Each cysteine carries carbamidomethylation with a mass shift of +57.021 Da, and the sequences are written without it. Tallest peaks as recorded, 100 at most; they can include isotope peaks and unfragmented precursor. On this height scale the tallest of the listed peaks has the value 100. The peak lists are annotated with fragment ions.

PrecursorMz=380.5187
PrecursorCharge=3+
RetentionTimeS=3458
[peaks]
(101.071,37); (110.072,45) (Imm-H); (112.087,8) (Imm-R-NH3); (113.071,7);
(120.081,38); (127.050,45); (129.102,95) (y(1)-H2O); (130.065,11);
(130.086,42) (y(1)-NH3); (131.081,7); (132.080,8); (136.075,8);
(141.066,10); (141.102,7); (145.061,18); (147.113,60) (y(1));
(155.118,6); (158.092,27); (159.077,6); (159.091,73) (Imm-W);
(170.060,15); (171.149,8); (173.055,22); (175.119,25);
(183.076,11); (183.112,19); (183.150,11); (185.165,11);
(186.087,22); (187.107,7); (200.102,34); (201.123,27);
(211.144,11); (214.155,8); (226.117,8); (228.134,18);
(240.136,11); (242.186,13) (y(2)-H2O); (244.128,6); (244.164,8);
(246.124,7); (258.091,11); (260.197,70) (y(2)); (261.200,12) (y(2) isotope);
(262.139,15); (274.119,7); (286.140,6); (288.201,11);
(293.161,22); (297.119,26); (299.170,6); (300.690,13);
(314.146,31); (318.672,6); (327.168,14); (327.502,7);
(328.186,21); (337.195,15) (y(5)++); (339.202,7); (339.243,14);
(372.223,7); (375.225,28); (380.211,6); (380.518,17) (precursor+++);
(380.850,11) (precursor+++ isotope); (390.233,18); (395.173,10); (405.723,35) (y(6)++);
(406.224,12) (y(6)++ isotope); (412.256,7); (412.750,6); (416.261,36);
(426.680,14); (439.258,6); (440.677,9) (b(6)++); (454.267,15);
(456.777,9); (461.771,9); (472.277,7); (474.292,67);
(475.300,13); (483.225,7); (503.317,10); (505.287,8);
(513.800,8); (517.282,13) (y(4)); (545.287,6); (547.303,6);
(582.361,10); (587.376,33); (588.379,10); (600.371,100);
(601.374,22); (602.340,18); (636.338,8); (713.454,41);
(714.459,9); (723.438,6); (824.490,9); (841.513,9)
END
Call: [Formyl]-DWHRPCLK
Certainty: 85%
Error: +0.1 ppm
Intensity explained: 29%
Bond coverage: 5 of 7
Source protein: Cysteine-rich protein 1 (Crip1, P63254)
Protein's organism: Mus musculus

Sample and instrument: The sample was sourced from Mus musculus. Experimental condition: genotype: wild type; material: spleen; extract: integral membrane fraction (carbonate-extracted); time: adult. Proteolysis was carried out with trypsin.